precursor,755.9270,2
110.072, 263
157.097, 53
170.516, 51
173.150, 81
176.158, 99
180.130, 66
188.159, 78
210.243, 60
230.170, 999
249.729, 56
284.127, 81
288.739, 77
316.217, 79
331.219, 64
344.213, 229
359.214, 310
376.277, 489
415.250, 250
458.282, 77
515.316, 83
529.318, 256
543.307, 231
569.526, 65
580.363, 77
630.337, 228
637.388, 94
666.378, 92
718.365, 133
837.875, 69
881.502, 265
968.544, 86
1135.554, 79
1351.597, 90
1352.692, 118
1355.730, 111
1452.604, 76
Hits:
1) (+229.16)-NAQSPFGGFK(+229.16) (prob. 0.99)
Molecular formula: C64[13C]8H109N15[15N]2O18 | Theoretical neutral mass: 1509.8346 Da | Cleavages seen: 7 of 9 | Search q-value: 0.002 | Protein: Retinal dehydrogenase 2 (ALDH1A2, O94788) | Protein's organism: Homo sapiens | Termini: one end was not made by the enzyme
Peaks accounted for: 376.277 [y1] | 580.363 [y3] | 637.388 [y4] | 881.502 [y6] | 968.544 [y7] | 344.213 [b1] | 415.250 [b2] | 543.307 [b3] | 630.337 [b4] | 1135.554 [b9] | 316.217 [a1] | 515.316 [a3] | 230.170 [tag ion]

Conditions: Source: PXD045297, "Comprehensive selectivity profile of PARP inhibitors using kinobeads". Sampled organism(s): Homo sapiens. Recorded for this sample: material: lysate mix of HEK293, K-562, HepG2 cells and placenta; method: kinobeads pull-down, TMT labelled. Enzyme used for proteolysis: trypsin.